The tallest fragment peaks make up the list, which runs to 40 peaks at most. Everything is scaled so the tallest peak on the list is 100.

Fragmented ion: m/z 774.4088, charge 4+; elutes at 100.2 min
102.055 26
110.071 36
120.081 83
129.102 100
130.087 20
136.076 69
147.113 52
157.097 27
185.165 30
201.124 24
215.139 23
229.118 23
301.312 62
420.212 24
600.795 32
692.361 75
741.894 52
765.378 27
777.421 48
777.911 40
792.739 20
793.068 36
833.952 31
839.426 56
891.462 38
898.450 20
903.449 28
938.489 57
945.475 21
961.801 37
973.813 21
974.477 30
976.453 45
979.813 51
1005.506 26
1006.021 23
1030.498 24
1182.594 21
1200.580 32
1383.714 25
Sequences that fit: {"LREPVDEVFDLDLAVPETTRLDSSLHK": 0.90}
Molecular formula: C136H220N36O46
Theoretical neutral mass: 3093.5982 Da
Mass error: +2.5 ppm
Share of listed intensity explained: 58%
Bond coverage: 10 of 26
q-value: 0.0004
Protein: Sterile alpha motif domain-containing protein 14 (Samd14, Q8K070)
Position in protein: 6-32
Species: Mus musculus
Order not fixed by the main ion series: L1-E7, P16-H26
Fragment annotation: 147.113 [y1], 1383.714 [y12], 692.361 [y12++], 741.894 [y13++], 777.421 [y14++], 833.952 [y15++], 891.462 [y16++], 1005.506 [y18++], 839.426 [b7], 420.212 [b7++], 938.489 [b8], 1200.580 [b10], 600.795 [b10++], 129.102 [y1-H2O], 130.087 [y1-NH3], 1182.594 [b10-H2O], 201.124 [internal SL], 229.118 [internal EV], 102.055 [immonium E], 110.071 [immonium H], 120.081 [immonium F]

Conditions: Species of origin: Mus musculus. Conditions of this sample: strain: C57BL/10J; extract: SDS lysate, MED FASP LysC and trypsin digest. Cleaved with trypsin. Instrument: Q Exactive HF, HCD.